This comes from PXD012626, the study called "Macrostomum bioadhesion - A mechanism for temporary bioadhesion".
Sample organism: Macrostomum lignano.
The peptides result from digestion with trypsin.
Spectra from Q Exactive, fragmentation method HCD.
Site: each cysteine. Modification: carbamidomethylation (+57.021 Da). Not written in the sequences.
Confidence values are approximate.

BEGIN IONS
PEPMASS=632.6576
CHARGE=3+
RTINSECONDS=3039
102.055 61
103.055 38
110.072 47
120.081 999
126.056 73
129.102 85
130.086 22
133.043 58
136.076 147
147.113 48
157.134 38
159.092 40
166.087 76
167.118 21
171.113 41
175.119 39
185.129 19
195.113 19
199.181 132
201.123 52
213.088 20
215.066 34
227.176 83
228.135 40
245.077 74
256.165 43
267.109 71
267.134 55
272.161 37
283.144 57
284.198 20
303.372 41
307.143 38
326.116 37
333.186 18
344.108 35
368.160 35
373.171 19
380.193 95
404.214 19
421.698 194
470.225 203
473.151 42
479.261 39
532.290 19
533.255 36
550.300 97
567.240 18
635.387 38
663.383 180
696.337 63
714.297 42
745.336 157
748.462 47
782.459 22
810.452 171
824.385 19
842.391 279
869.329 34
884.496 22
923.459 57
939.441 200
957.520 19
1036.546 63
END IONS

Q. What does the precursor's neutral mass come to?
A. It is 1894.951 Da, since (m/z − 1.00728) × 3 gives that value.

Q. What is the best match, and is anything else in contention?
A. EHLVALFFPPPDEGAEK 99%

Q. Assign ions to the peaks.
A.
ion	m/z
a1	102.055
imm(H)	110.072
imm(F)	120.081
y1-H2O	129.102
y1-NH3	130.086
y1	147.113
AL-CO internal	157.134
PP-CO internal	167.118
VA internal	171.113
AL internal	185.129
PP internal	195.113
PD internal	213.088
DE internal	245.077
b2	267.109
y5 2+	267.134
LVA internal	284.198
y7 2+	373.171
b3	380.193
y4	404.214
y8 2+	421.698
y9 2+	470.225
b4	479.261
b5-H2O	532.290
y5	533.255
b5	550.300
PPDEGA internal	567.240
a6	635.387
b6	663.383
y7	745.336
a7	782.459
b7	810.452
y8-H2O	824.385
y8	842.391
y9	939.441
b8	957.520

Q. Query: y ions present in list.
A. y1, y4, y5, y7, y8 and y9.

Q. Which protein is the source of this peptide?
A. Myosin heavy chain (BOX15_Mlig030327g1, A0A267EE99), residues 616 to 632 (not unique: other genes encoding it, 3).

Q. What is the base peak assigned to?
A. The ion imm(F) gives the peak at m/z 120.081; it corresponds to the immonium ion of phenylalanine.